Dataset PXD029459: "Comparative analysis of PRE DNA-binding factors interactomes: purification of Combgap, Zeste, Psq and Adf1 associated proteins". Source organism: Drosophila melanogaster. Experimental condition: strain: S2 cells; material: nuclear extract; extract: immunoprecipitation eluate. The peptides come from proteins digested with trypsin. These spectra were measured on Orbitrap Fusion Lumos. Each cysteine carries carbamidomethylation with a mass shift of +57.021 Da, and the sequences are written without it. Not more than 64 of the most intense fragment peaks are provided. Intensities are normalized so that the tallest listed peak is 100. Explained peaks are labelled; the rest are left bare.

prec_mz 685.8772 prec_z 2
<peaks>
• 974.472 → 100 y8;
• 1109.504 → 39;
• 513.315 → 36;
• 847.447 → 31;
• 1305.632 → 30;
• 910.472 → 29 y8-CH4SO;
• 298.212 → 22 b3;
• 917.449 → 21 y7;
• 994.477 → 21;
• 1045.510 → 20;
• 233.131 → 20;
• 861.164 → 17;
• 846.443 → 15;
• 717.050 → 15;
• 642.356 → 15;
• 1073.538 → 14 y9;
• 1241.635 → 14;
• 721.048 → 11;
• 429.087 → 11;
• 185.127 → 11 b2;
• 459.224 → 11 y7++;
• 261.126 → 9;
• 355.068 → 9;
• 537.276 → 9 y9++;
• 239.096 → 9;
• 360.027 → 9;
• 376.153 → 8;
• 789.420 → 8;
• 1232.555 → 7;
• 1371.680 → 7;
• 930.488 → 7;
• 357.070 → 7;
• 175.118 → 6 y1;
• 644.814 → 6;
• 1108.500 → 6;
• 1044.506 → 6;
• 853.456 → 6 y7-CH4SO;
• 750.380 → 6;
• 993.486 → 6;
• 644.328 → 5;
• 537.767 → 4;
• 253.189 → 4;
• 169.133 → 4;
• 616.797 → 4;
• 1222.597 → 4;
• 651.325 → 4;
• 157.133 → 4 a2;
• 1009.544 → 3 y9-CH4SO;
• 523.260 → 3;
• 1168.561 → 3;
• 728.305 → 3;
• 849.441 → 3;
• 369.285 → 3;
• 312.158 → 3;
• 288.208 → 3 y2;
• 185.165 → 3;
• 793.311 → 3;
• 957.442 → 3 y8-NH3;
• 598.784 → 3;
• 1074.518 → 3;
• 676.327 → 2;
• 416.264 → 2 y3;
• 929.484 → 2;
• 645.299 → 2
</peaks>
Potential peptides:
- LALVGPM(+15.99)EQQLR	0.98
Modified residues: oxidation on M7
Formula: C59H103N17O18S
Calculated mass: 1369.7388 Da
Share of listed intensity explained: 34%
Bond coverage: 7 of 11
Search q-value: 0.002
From protein: Heat shock protein 23 (Hsp23, P02516)
Cleavage: one end was not made by the enzyme